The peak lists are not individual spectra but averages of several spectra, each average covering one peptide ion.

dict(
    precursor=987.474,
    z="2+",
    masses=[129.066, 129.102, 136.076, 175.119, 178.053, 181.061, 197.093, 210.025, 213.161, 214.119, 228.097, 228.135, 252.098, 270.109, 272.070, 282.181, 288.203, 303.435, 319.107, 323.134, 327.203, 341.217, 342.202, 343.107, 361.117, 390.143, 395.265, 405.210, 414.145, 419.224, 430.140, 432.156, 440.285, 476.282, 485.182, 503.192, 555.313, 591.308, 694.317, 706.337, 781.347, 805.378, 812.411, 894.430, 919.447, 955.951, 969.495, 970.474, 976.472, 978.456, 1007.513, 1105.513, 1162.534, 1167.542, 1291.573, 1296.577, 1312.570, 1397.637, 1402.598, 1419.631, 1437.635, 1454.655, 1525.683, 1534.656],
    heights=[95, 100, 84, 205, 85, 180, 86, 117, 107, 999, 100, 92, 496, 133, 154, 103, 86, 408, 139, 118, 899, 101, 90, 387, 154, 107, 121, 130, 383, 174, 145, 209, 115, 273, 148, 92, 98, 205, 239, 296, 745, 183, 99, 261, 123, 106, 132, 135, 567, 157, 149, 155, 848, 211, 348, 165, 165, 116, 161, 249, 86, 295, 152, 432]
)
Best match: VNLLDQEGEGNVDDSTLR (confident)
Molecular formula: C80H132N24O34; Intensity explained: 47%; Cleavages seen: 14 of 17; Order taken from the database: V1-N2, N11-V12, S15-T16
Annotation:
214.119  b2
327.203  b3
1162.534  y11
976.472  y9
1534.656  y14
1291.573  y12
706.337  y6
476.282  y4
1419.631  y13
175.119  y1
591.308  y5
1402.598  y13-NH3
978.456  precursor-H2O++
1105.513  y10
919.447  y8
440.285  b4
341.217  NLL internal
812.411  b7
555.313  b5
228.135  NL internal
342.202  LLD internal
288.203  y2
197.093  b2-NH3

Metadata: Sample species: Escherichia coli. Fragmentation = HCD.